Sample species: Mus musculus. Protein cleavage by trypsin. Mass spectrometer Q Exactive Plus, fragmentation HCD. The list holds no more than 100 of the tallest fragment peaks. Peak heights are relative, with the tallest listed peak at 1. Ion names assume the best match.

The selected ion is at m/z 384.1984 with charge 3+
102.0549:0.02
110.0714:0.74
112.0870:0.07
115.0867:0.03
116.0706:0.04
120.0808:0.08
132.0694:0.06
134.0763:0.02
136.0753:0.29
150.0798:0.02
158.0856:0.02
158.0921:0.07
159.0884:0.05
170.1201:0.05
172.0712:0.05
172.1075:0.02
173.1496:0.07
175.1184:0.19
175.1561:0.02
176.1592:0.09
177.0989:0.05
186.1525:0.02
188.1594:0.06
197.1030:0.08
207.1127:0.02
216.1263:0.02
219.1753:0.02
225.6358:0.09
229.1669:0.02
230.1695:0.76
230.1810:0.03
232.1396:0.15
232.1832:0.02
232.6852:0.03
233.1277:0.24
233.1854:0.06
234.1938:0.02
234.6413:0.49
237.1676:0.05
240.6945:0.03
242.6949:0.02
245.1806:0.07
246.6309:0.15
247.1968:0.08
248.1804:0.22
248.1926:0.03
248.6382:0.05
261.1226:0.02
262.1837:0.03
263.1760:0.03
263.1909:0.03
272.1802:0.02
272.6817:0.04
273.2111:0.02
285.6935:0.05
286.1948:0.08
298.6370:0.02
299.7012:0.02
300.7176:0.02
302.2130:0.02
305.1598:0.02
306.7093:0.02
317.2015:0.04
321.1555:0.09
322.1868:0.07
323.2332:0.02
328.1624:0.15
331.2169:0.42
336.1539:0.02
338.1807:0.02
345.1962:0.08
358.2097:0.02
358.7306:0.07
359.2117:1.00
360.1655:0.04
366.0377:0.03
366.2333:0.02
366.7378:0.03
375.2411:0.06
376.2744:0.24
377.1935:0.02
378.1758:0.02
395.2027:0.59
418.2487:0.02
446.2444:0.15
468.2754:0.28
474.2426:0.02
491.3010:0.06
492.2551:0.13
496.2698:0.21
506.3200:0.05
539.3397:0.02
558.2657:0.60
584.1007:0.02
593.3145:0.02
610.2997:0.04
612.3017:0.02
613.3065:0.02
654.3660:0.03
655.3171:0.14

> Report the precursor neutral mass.
1149.573 Da, where the mass equals 3 times (m/z − 1.00728).

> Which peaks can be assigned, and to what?
102.0549 [immonium E], 110.0714 [immonium H], 112.0870 [immonium R-NH3], 136.0753 [immonium Y], 230.1695 [cleaved tag], 233.1277 [int(PY-CO)], 248.6382 [b2²⁺], 261.1226 [int(PY)], 321.1555 [y2-NH3], 328.1624 [y5²⁺], 331.2169 [a1], 338.1807 [y2], 359.2117 [b1], 377.1935 [y3-H2O], 378.1758 [y3-NH3], 395.2027 [y3], 468.2754 [a2], 474.2426 [int(PYGR)], 496.2698 [b2], 558.2657 [y4], 655.3171 [y5]

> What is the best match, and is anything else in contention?
[+229.1629]-EHPYGRY
Confidence: 98%

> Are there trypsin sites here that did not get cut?
Missed sites: 1, after R6.